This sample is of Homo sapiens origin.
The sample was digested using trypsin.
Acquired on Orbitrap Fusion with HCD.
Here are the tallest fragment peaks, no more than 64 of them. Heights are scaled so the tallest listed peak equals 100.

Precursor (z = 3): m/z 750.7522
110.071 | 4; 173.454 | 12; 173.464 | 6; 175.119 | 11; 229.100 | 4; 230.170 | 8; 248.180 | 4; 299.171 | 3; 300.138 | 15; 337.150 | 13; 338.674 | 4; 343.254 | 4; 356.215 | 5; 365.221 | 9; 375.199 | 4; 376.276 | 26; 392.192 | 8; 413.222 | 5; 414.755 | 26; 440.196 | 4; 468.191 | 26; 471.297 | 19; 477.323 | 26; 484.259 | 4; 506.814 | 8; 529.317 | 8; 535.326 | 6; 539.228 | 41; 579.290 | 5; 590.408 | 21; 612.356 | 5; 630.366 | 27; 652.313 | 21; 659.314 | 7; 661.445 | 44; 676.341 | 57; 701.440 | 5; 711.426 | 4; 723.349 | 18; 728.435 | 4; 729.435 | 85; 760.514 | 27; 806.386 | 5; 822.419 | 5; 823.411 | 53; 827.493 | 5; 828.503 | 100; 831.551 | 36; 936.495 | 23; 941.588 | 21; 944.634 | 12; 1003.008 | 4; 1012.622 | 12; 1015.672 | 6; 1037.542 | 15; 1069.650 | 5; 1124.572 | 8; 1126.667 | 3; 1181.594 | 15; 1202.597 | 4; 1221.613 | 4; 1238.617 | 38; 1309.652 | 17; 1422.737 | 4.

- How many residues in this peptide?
  Length: 20 residues.

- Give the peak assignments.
  b6 828.50, b5 729.44, y6 676.34, y7 823.41, y12 1238.62, b4 630.37, y8 936.50, b7 941.59, y13 1309.65, y11 1181.59, y9 1037.54, b8 1012.62, y1 175.12, y10 1124.57, b3 529.32, tag ion 230.17, y6-NH3 659.31, b4-H2O 612.36, a5 701.44, b9 1069.65, y5 579.29, y7-NH3 806.39, y3 375.20, y14 1422.74, y6^2 338.67, b1 343.25, b5-H2O 711.43, int(LAGG) 299.17, b10 1126.67

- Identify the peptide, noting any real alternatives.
  [+229.1629]-LADTVVLAGGSTLFPGFAER, probability 0.99

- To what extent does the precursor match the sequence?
  m/z calculated: 750.7492. Resulting error: +4.0 ppm.

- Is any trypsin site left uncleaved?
  None.

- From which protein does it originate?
  Actin-like protein 10 (ACTL10, Q5JWF8), residues 159 to 178.